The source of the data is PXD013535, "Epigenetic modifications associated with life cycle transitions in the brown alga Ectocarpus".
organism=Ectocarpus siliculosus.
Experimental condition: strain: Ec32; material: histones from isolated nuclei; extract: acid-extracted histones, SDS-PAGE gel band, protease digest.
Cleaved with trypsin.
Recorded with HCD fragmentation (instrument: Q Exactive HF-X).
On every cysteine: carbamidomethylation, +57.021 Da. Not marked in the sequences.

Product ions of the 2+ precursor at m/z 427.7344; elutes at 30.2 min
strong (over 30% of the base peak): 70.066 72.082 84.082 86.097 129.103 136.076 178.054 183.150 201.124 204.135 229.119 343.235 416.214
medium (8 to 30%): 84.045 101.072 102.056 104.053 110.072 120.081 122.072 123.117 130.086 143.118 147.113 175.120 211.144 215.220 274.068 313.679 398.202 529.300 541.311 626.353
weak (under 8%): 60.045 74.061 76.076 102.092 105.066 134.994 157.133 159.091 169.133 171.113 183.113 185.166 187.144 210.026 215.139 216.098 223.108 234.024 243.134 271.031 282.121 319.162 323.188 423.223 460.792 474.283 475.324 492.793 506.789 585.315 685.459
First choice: VEPLPDGK (confidence 0.99)
Elemental formula: C38H63N9O13
Theoretical neutral mass: 853.4545 Da
Error: -0.3 ppm
Cleavages seen: 6 of 7
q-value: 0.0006
Observed mass: 853.454 Da
Annotation: 70.066 [immonium P]; 72.082 [immonium V]; 84.045 [immonium E-H2O]; 84.082 [immonium K-NH3]; 86.097 [immonium L/I]; 102.056 [immonium E]; 129.103 [y1-H2O]; 130.086 [y1-NH3]; 147.113 [y1]; 183.150 [int. PL-CO]; 201.124 [a2]; 204.135 [y2]; 211.144 [int. PL]; 229.119 [b2]; 313.679 [y6++]; 319.162 [y3]; 398.202 [y4-H2O]; 416.214 [y4]; 423.223 [int. PLPD]; 529.300 [y5]; 626.353 [y6]